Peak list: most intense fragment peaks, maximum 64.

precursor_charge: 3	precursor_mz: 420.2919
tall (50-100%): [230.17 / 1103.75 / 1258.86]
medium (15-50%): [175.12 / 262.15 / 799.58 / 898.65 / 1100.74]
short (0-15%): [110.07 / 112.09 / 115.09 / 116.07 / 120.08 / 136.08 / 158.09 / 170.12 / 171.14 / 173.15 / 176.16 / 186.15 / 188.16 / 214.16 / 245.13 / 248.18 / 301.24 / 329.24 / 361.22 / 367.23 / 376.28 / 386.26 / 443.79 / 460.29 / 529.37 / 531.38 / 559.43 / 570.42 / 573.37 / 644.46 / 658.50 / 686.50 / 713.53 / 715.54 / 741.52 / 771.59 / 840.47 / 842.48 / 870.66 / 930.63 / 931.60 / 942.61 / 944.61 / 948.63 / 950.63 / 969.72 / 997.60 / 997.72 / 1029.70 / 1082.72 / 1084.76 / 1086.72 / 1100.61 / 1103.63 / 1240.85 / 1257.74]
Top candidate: [+229.1629]-VK[+229.1629]LVVSR
Certainty: very high
Molecular formula: C52[13C]8H109N13[15N]2O13; Precursor mass error: +0.0 ppm; Matched intensity: 57%; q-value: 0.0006
Peak identities: 112.09 [R-NH3 immonium]; 158.09 [y1-NH3]; 175.12 [y1]; 230.17 [tag ion]; 245.13 [y2-NH3]; 262.15 [y2]; 301.24 [a1]; 329.24 [b1]; 361.22 [y3]; 460.29 [y4]; 570.42 [internal K[+229.1629]LV]; 573.37 [y5]; 658.50 [a2]; 686.50 [b2]; 771.59 [a3]; 799.58 [b3]; 870.66 [a4]; 898.65 [b4]; 930.63 [y6]; 969.72 [a5]; 997.72 [b5]; 1084.76 [b6]; 1258.86 [p]

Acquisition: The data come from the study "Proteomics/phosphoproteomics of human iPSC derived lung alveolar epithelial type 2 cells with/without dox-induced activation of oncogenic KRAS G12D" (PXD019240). Biological source: Homo sapiens. Sample details: strain: iPSC line with NKX2-1 GFP and SFTPC tdTomato reporters; material: iPSC-derived alveolar epithelial type 2 cells; genotype: doxycycline-inducible KRAS G12D in AAVS1; extract: whole proteome; tmt mix: doxycycline vs vehicle. Digestion was done with trypsin. Spectra were acquired on Q Exactive HF-X. Processing: isotope clusters collapsed and converted to charge 1; other peaks left as measured.